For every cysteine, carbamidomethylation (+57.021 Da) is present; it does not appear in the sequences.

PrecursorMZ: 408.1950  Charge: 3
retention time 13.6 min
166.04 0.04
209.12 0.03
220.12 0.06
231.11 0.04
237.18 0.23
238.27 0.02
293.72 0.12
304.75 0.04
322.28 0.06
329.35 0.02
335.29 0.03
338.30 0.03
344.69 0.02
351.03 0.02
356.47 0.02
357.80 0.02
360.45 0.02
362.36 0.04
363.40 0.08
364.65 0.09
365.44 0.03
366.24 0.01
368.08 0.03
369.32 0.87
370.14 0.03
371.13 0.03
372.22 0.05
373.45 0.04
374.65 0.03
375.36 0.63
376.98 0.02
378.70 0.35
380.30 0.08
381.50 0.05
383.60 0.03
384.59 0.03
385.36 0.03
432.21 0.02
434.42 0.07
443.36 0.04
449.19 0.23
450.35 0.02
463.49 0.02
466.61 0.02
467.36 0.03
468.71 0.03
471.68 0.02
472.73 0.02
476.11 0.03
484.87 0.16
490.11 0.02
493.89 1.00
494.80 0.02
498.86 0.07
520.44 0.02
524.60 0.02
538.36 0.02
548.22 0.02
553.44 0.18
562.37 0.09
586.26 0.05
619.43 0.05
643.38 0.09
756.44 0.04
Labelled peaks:
- y2, 335.29
- y3, 449.19
- y4, 586.26
- y4++, 293.72
- y5, 643.38
- y5++, 322.28
- y6++, 378.70
- y7++, 443.36
- y8++, 493.89
- y9+++, 375.36
- b2, 237.18
- b3, 338.30
- b4, 467.36
- y8-H2O++, 484.87
- y9-H2O++, 553.44
- a2, 209.12
- y9++ or b5-H2O, 562.37
- y3 13C, 450.35
Ranked matches:
1. VHTEIGHNCR, high, 99%
PTMs: only the fixed ones
Molecular formula: C49H79N19O16S
Precursor mass error: -3.4 ppm
Share of listed intensity explained: 59%
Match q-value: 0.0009
Measured neutral mass: 1221.563 Da
Order taken from the database: C9-R10

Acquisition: Enzyme: trypsin. The fragment scans are low resolution (about ±0.5 m/z).